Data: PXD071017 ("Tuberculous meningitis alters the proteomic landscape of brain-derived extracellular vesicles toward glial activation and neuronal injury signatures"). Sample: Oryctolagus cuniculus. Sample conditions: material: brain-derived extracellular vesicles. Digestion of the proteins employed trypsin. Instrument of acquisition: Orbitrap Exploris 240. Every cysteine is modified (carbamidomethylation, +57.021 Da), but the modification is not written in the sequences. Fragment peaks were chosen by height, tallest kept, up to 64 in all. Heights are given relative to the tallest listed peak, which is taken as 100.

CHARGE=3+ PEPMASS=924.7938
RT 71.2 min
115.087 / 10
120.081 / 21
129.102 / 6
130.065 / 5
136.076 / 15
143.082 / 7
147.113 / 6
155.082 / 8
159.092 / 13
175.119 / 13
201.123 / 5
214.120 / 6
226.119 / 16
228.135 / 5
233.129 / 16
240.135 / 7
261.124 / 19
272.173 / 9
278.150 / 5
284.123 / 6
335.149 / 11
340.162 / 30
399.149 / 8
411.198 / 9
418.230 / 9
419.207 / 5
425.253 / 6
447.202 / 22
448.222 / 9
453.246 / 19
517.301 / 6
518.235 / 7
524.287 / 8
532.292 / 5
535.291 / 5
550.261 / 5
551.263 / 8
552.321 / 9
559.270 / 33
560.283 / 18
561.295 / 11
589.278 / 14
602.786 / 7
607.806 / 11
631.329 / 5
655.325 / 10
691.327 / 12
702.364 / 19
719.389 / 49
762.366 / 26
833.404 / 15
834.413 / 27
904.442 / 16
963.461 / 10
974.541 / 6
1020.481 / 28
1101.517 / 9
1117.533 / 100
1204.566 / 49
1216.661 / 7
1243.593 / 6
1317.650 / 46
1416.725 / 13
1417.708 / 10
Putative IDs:
#1 AAPYWIMAPQNLVLSPGEDGTLICR 0.90
Calculated monoisotopic mass: 2771.3775 Da | Precursor error: -6.5 ppm | Intensity explained: 73% | Cleavages seen: 17 of 24 | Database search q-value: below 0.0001 | Species: Oryctolagus cuniculus | Residues the ladder does not order: Y4-W5, P9-N11, G20-I23
Peak identities: {"a2": 115.087, "Y immonium": 136.076, "b2": 143.082, "internal PG": 155.082, "W immonium": 159.092, "y1": 175.119, "internal LS": 201.123, "internal PQ": 226.119, "internal NL": 228.135, "internal PY-CO": 233.129, "b3": 240.135, "internal PY": 261.124, "internal PGE": 284.123, "y2": 335.149, "internal PQN": 340.162, "internal PGED": 399.149, "internal APQN": 411.198, "internal PYW": 447.202, "internal PQNL": 453.246, "y10-H2O^2+": 550.261, "y10^2+": 559.270, "b5": 589.278, "y11^2+": 602.786, "internal PYWIM": 691.327, "b6": 702.364, "y6": 719.389, "b7": 833.404, "y7": 834.413, "b8": 904.442, "y8": 963.461, "y9": 1020.481, "y10": 1117.533, "y11": 1204.566, "b11": 1243.593, "y12": 1317.650, "y13": 1416.725}
Likely interfering peptide: LGFSEVELVQMVVDGVK, charge 2, m/z 924.99; its peaks: y1 147.113, y4 418.230, y5 517.301, b7 762.366, y9 974.541, y11 1216.661